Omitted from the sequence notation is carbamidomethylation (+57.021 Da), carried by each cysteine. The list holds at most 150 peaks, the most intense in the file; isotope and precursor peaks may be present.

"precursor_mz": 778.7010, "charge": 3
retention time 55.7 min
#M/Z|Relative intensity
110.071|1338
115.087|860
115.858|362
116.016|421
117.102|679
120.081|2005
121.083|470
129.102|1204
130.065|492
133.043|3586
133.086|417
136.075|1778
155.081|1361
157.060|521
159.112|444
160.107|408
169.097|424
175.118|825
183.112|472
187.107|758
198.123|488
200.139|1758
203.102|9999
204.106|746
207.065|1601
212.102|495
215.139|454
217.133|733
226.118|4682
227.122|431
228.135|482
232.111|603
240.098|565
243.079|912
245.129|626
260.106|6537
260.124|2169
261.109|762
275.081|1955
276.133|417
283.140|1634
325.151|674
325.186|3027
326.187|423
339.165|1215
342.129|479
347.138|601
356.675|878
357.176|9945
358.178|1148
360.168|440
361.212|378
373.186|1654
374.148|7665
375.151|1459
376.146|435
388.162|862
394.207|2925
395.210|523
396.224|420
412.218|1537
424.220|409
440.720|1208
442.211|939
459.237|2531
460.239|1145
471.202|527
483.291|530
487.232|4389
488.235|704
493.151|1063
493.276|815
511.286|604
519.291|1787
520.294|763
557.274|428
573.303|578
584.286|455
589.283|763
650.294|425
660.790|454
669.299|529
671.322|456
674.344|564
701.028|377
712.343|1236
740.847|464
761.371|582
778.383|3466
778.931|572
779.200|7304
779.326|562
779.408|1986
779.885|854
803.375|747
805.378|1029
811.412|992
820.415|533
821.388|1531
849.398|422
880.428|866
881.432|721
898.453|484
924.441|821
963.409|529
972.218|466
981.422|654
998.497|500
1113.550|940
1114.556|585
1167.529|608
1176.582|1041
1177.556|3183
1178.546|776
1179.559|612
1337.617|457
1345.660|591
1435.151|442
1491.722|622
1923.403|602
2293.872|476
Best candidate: VCNIPQVSVCPFQK(lac)TM(ox)PGPS, probability 0.30
Ion assignments: 120.081 imm. F; 121.083 imm. F M+1; 133.043 imm. C(cam); 155.081 int(PG); 159.112 int(VS-CO); 169.097 int(VS-H2O); 187.107 int(VS); 198.123 int(PQ-CO); 200.139 int(NI-CO); 203.102 y2; 204.106 y2 M+1; 217.133 int(PF-CO); 226.118 int(PQ); 227.122 int(PQ) M+1; 228.135 int(NI); 232.111 a2; 245.129 int(PF); 260.106 b2; 260.124 y3; 261.109 b2 M+1; 275.081 int(CN); 276.133 int(FQ); 325.186 int(NIP); 326.187 int(NIP) M+1; 339.165 y4-H2O; 347.138 int(SVC); 357.176 y4; 358.178 y4 M+1; 373.186 int(PFQ); 374.148 b3; 375.151 b3 M+1; 388.162 int(CNI); 412.218 int(PQVS); 459.237 a4; 460.239 a4 M+1; 487.232 b4; 488.235 b4 M+1; 511.286 int(PQVSV); 573.303 int(PFQK(lac)); 584.286 b5; 589.283 y10++; 669.299 y11++; 671.322 int(PQVSVC); 712.343 b6; 805.378 y7; 811.412 b7; 821.388 int(PFQK(lac)TM(ox)); 880.428 b8-H2O; 881.432 b8-H2O M+1; 898.453 b8; 924.441 y16++; 1113.550 y10-CH4SO; 1114.556 y10-CH4SO M+1; 1177.556 y10

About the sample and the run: The sample: organism: Brassica napus; material: rapeseed protein isolate; extract: alkaline extraction, acid precipitation, soluble at pH 7.2, ultrafiltration 3 kDa. Digestion was done with trypsin. Mass spectrometer: Orbitrap Exploris 480. Fragmentation method: HCD.